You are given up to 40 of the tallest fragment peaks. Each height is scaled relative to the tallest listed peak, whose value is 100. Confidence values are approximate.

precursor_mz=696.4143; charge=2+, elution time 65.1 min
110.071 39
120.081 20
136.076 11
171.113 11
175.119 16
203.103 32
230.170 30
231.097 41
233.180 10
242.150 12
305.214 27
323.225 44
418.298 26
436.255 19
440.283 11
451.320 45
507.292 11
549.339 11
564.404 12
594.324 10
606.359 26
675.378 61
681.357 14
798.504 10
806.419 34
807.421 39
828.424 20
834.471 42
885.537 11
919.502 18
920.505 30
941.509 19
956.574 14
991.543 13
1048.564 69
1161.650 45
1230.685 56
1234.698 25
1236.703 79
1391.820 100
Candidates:
#1 (+304.21)-MASSFLK(+304.21)	almost certain
Mods: a TMTpro tag on the N-terminus and a TMTpro tag on K7
Elemental formula: C51[13C]14H108N10[15N]4O16S
Error: +0.1 ppm
Cleavages seen: 6 of 6
Source protein: Carboxylesterase 1C (Ces1c, P10959)
Location: 362-368
Organism: Rattus norvegicus
Measured neutral mass: 1390.814 Da
Assigned peaks:
ion	m/z
y1	451.320
y2	564.404
y4	798.504
y5	885.537
y6	956.574
b1	436.255
b2	507.292
b3	594.324
b4	681.357
b5	828.424
b6	941.509
precursor	1391.820
immonium F	120.081
whole tag	305.214

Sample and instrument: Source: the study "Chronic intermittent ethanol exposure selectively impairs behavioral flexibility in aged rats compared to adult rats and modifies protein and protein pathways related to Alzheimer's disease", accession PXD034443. Origin (species): Rattus norvegicus. Sample conditions: material: hippocampus; time: young adult (8 weeks old at start); tmt mix: ethanol gavage and water gavage rats; fraction: 19. Proteolytic enzyme: trypsin. Mass spectrometer used: Q Exactive HF.